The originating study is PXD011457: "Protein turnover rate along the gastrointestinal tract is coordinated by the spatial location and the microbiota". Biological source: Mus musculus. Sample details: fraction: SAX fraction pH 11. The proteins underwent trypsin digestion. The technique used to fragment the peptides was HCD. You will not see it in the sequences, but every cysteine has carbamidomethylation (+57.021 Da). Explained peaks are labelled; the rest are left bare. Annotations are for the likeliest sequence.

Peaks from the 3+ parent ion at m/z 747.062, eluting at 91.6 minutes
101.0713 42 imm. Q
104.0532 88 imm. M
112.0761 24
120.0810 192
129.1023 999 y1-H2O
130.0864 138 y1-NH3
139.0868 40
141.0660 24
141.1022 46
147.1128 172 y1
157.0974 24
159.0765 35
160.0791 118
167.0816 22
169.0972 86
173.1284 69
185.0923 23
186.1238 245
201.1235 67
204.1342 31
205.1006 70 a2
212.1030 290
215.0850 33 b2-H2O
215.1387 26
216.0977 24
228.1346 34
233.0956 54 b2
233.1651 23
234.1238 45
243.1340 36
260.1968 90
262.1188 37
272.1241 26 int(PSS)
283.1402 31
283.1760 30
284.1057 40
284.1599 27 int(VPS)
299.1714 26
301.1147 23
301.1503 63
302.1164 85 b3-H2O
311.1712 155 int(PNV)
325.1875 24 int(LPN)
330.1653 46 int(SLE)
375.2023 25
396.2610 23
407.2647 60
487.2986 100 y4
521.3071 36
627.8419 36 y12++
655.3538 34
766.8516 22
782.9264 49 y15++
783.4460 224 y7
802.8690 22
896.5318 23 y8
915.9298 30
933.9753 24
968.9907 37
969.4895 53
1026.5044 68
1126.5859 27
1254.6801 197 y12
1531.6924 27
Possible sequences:
1. MTSLELPNVPSSSLPAQPSRK [good, 90%]
Molecular formula: C96H163N27O32S
Intensity explained: 52%
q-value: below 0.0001
Protein match: Charged multivesicular body protein 4c (Chmp4c, Q9D7F7)
Residues: 180-200
Residues whose order the peaks leave open: M1-T2, S3-L6, P7-V9, P10-S13, P15-Q17, P18-R20